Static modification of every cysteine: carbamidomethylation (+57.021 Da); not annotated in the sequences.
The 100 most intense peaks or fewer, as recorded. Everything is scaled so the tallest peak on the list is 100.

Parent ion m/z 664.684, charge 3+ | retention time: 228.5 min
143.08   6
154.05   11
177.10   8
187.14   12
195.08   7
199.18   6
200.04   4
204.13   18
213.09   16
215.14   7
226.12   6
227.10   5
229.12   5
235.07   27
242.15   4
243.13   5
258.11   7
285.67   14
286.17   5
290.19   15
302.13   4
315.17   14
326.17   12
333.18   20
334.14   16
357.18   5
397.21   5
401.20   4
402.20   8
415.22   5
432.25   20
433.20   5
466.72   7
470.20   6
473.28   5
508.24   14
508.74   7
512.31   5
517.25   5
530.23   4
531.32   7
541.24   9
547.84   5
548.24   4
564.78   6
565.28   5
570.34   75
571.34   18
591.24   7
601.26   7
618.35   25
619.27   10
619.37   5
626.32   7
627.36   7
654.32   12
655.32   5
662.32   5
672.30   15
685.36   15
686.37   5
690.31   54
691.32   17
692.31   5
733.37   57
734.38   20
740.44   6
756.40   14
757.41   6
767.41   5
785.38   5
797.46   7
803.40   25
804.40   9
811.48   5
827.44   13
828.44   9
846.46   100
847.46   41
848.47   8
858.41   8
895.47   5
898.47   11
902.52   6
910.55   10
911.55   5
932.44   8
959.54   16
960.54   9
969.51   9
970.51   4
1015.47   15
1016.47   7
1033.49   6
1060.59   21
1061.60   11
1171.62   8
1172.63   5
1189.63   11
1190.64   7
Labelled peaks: 204.13: y2, 333.18: y3, 432.25: y4, 531.32: y5, 618.35: y6, 733.37: y7, 846.46: y8, 959.54: y9, 1060.59: y10, 1189.63: y11, 235.07: b2, 334.14: b3, 548.24: b5, 690.31: b7, 803.40: b8, 932.44: b9, 1033.49: b10, 315.17: y3-H2O, 415.22: y4-NH3, 1171.62: y11-H2O, 601.26: b6-H2O, 626.32: b7-CH4SO, 672.30: b7-H2O, 785.38: b8-H2O, 1015.47: b10-H2O, 662.32: a7, 143.08: internal-AA, 187.14: internal-TI-CO, 215.14: internal-TI, 229.12: internal-ID, 243.13: internal-IE, 258.11: internal-DAA, 302.13: internal-DSV, 357.18: internal-VDAA, 401.20: internal-DSVV, 691.32: b7 isotope, 692.31: b7 2nd isotope, 734.38: y7 isotope, 804.40: b8 isotope, 847.46: y8 isotope, 848.47: y8 2nd isotope, 960.54: y9 isotope, 1016.47: b10-H2O isotope, 1061.60: y10 isotope, 1172.63: y11-H2O isotope, 1190.64: y11 isotope
Potential peptides:
  SM(ox)VVDAAIETIIDSVVEGK - fairly high, 90%
Formula: C85H146N20O32S | Explained intensity: 59% | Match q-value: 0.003 | Peptide ends: one end was not made by the enzyme

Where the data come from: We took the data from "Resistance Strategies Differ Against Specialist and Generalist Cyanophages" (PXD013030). The peptides come from proteins digested with trypsin. The instrument in this experiment was Q Exactive; ions were fragmented by HCD.